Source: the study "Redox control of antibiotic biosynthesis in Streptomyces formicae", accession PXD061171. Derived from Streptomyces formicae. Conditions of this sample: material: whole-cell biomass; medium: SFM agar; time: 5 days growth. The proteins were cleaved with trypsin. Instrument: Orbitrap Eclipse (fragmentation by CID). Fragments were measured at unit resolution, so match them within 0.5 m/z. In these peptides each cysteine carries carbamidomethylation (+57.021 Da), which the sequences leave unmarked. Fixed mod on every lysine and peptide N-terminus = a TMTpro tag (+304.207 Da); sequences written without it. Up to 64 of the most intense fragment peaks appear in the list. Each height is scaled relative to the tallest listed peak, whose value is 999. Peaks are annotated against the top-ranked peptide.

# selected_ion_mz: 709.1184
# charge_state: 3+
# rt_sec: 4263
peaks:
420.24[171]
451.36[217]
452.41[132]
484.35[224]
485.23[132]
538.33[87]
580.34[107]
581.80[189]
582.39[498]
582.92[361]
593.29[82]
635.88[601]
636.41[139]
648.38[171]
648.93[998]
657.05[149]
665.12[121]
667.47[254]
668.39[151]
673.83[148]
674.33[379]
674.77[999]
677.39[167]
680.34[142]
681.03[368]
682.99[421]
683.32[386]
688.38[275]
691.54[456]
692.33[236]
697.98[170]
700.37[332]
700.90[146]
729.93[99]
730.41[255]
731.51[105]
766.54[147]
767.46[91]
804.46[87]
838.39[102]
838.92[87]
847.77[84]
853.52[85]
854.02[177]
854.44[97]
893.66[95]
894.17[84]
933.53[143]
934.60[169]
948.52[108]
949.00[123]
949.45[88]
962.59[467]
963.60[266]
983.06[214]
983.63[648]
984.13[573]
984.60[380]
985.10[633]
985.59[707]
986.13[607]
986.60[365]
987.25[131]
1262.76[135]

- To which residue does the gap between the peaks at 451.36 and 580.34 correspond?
  The match is glutamate (E): gap 128.98, residue mass 129.04.

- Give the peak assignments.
  451.36 -> y1 | 580.34 -> y2 | 667.47 -> y3 | 766.54 -> y4 | 962.59 -> y6 | 697.98 -> y7++ | 804.46 -> y9++ | 854.02 -> y10++ | 420.24 -> b1 | 582.39 -> b5++ | 680.34 -> b7++ | 730.41 -> b8++ | 838.39 -> b10++ | 767.46 -> y4 isotope | 963.60 -> y6 isotope

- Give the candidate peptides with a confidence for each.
  DVLVKPVVSEK (0.99)

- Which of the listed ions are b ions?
  b1, b5, b7, b8 and b10.

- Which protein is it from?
  Large ribosomal subunit protein uL23 (rplW, A0A291QEF4), residues 49 to 59.

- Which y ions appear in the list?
  y1, y2, y3, y4, y6, y7, y9 and y10.

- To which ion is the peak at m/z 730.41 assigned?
  At m/z 730.41 the ion is b8++, which denotes the first 8 residues (DVLVKPVV), charge 2+.